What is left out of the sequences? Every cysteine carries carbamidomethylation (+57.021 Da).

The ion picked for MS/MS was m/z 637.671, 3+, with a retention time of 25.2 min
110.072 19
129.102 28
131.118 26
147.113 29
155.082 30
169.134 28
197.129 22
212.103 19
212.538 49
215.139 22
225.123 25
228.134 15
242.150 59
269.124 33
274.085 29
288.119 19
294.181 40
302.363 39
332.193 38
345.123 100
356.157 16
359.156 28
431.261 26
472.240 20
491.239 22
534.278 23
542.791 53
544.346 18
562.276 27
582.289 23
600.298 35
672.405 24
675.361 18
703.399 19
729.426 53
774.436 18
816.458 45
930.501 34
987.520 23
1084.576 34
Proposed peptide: IQTDAAINPGNSGGALVNAK
Match confidence: 99%
Other possibilities: n/a
Modified residues: none; Chemical formula: C80H135N25O29; Monoisotopic mass: 1909.9858 Da; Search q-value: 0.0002; Neutral mass: 1909.991 Da; Cleavage: one end was not made by the enzyme; Order not shown by the fragments: I1-Q2, T3-A6, I7-N8, G14-A15, N18-A19
Fragment assignments:
mz,ion
242.150,b2
542.791,y12^2
729.426,y8
816.458,y9
332.193,y3
600.298,b6
1084.576,y12
930.501,y10
269.124,NPG internal
155.082,PG internal
147.113,y1
359.156,TDAA internal
129.102,y1-H2O
431.261,y4
225.123,b2-NH3
672.405,y7
534.278,y12-NH3^2
582.289,b6-H2O
987.520,y11
212.103,NP internal
288.119,TDA internal
544.346,y5
356.157,PGNS internal
228.134,IN internal

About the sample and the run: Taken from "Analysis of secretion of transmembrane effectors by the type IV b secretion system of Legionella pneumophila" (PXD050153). The origin of the sample is Legionella pneumophila. The proteins were cleaved with trypsin. Run on Q Exactive, fragmented with HCD.